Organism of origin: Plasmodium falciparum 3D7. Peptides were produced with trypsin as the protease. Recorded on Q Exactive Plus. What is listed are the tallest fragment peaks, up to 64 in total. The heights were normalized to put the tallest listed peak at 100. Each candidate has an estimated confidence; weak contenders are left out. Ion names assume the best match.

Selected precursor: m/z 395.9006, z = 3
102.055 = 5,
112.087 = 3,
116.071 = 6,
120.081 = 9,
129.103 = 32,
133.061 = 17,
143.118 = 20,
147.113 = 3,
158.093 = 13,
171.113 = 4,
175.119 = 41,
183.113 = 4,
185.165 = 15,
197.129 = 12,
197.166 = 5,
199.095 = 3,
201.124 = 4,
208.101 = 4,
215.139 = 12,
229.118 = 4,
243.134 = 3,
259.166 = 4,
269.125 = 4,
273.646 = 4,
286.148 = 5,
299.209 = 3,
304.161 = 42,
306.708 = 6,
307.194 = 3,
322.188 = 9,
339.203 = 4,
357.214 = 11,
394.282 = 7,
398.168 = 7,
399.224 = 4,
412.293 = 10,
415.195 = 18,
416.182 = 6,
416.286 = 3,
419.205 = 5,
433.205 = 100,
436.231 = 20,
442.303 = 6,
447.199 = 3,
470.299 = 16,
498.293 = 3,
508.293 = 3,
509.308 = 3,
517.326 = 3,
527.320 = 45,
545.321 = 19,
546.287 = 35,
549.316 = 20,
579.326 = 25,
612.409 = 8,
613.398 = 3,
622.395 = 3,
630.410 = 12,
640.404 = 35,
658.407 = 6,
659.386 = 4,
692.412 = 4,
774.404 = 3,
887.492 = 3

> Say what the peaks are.
102.055 imm E | 112.087 imm R-NH3 | 143.118 a2 | 158.093 y1-NH3 | 171.113 b2 | 175.119 y1 | 201.124 int(LD-CO) | 208.101 y3-H2O^2 | 215.139 int(IE-CO) | 229.118 int(LD) | 243.134 int(IE) | 273.646 y4^2 | 286.148 y2-H2O | 299.209 b3 | 304.161 y2 | 357.214 int(KLD) | 394.282 b4-H2O | 412.293 b4 | 415.195 y3-H2O | 416.182 y3-NH3 | 433.205 y3 | 470.299 int(IKLD) | 508.293 y8^2 | 509.308 b5-H2O | 527.320 b5 | 546.287 y4 | 612.409 a6 | 622.395 b6-H2O | 640.404 b6 | 774.404 y6 | 887.492 y7

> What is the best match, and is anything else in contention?
GIKLDIIEER (very high, 99%)

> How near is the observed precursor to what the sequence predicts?
Since the calculated m/z is 395.8994, the error works out to +2.9 ppm.

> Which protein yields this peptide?
40S ribosomal protein S4 (PF3D7_1105400, Q8IIU8), residues 243 to 252.

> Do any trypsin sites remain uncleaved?
Missed sites: 1, after K3.

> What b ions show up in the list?
b2, b3, b4, b5 and b6.